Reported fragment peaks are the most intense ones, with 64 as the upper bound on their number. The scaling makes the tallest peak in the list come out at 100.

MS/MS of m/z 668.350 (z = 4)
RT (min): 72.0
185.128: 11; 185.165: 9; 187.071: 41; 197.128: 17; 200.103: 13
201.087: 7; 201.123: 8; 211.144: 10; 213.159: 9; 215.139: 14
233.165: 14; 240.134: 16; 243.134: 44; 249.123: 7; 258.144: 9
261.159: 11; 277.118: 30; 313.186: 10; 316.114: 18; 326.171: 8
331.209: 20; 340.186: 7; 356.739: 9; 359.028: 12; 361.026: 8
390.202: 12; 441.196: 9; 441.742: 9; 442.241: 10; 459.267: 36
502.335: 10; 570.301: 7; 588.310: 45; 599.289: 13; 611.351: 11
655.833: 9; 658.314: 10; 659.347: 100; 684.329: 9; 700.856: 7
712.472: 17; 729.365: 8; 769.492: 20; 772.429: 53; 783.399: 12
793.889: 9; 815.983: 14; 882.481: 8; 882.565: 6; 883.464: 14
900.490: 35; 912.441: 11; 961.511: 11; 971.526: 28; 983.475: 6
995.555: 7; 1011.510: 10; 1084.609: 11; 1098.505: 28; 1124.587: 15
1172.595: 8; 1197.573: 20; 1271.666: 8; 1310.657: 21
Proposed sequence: GEEVSRPLDDVLFEIAQLAEQGVR
Estimated probability: 0.99
Modifications: none; Formula: C116H188N32O40; Monoisotopic mass: 2669.3661 Da; Cleavages seen: 16 of 23; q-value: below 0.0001; From protein: tRNA-2-methylthio-N(6)-dimethylallyladenosine synthase (miaB, B6EIN8); Protein positions: 171-194; Organism: Aliivibrio salmonicida; Measured neutral mass: 2669.371 Da
Assignments:
  659.347 y6
  772.429 y7
  588.310 y5
  243.134 int. EI
  187.071 b2
  459.267 y4
  900.490 y8
  277.118 int. FE
  971.526 y9
  1098.505 b10
  1310.657 b12
  331.209 y3
  1197.573 b11
  316.114 b3
  233.165 int. LF-CO
  215.139 int. EI-CO
  883.464 y8-NH3
  599.289 b11^2
  200.103 int. AQ
  390.202 int. LFE
  261.159 int. LF
  1084.609 y10
  185.128 int. IA
  658.314 b6
  442.241 y4-NH3
  313.186 int. IAQ
  211.144 int. PL
  185.165 int. VL-CO
  655.833 b12^2
  441.196 int. PLDD
  793.889 b14^2
  441.742 y8-H2O^2
  213.159 int. VL
  326.171 int. PLD
  729.365 b13^2
  882.481 y8-H2O
  201.087 int. AE
  249.123 int. FE-CO
  570.301 y5-H2O
  983.475 b9

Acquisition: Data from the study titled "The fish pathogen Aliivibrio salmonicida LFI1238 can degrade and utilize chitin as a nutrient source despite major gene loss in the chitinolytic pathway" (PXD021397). Sample from Aliivibrio salmonicida LFI1238. Recorded for this sample: strain: LFI1238; medium: minimal medium with 1% beta-chitin as sole carbon source; time: mid-exponential phase. Digest: trypsin. Recorded with HCD fragmentation (instrument: Q Exactive).